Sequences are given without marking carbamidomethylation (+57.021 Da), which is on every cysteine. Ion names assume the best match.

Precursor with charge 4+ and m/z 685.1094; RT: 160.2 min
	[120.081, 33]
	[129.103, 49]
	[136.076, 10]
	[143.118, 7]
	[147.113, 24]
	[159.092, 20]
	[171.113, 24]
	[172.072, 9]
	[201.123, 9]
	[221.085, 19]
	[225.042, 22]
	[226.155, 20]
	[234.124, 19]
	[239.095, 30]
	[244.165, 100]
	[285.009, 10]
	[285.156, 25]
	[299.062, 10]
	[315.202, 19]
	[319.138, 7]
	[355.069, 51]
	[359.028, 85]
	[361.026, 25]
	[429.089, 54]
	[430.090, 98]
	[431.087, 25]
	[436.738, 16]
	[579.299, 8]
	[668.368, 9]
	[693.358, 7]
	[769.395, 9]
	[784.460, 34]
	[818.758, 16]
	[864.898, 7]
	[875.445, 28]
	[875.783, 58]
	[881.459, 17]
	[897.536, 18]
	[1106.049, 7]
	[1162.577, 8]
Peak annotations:
y1: 147.113
y2: 244.165
y3: 315.202
y7: 784.460
y8: 897.536
y15(2+): 881.459
y17(3+): 668.368
y23(3+): 875.445
b2: 171.113
b3: 285.156
b20(2+): 1162.577
y1-H2O: 129.103
y2-H2O: 226.155
a2: 143.118
GNF internal: 319.138
immonium F: 120.081
immonium Y: 136.076
y23(3+) isotope: 875.783
Best candidate: IGNFSTDIKDSKAYYHLLEQVAPK
Conf.: near certain
Also possible: nothing close
Mods: none
Elemental formula: C125H193N31O38
Calculated mass: 2736.4123 Da
Matched intensity: 47%
Precursor neutral mass: 2736.408 Da

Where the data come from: Species of origin: Homo sapiens. Sample conditions: material: peripheral blood mononuclear cells; treatment: inflammatory stimulation plus dexamethasone; extract: cytoplasmic proteins. Peptides were generated by digestion with trypsin. Fragmentation method: HCD.